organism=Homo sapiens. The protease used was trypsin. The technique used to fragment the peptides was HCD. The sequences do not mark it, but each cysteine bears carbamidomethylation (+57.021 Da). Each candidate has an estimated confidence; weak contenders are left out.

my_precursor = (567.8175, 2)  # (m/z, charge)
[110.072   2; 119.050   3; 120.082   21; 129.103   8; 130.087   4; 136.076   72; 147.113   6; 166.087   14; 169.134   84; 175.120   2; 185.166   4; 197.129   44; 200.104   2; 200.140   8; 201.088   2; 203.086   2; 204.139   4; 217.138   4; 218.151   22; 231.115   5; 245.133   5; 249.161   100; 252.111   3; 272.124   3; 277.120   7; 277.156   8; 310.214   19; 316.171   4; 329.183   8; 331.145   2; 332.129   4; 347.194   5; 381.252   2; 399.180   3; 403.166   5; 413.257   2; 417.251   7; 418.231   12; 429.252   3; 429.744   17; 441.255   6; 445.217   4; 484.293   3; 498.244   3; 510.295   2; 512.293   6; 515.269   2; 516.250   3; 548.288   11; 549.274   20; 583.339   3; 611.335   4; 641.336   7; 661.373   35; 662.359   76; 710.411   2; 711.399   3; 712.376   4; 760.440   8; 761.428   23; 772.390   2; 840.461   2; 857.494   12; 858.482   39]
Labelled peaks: y1 +K (147.113) | y2 +A (218.151) | y3 +Q(+0.98) (347.194) | y4 +A (418.231) | y5 +M (549.274) | y6 +L (662.359) | y7 +V (761.428) | y8 +P (858.482) | y8++ (429.744) | b2 +YI (277.156) | y1-H2O (129.103) | y1-NH3 (130.087) | y2-H2O (200.140) | y3-H2O (329.183) | a2 (249.161) | int(PV-CO) (169.134) | int(PV) (197.129) | int(AQ(+0.98)) (201.088) | int(MA) (203.086) | int(LM-CO) (217.138) | int(LM) (245.133) | int(AQ(+0.98)A) (272.124) | int(IPV) (310.214) | int(LMA) (316.171) | int(MAQ(+0.98)) (332.129) | int(MAQ(+0.98)A) (403.166) | int(PVLM) (441.255) | int(LMAQ(+0.98)) (445.217) | int(PVLMA) (512.293) | int(PVLMAQ(+0.98)) (641.336) | imm(Y) (136.076)
Putative peptide: YIPVLMAQ(+0.98)AK (0.99)
PTMs: deamidation on Q8
Precursor mass error: +4.4 ppm
Intensity explained: 77%
Bond coverage: 8 of 9
Measured neutral mass: 1133.620 Da
Residues whose order the peaks leave open: Y1-I2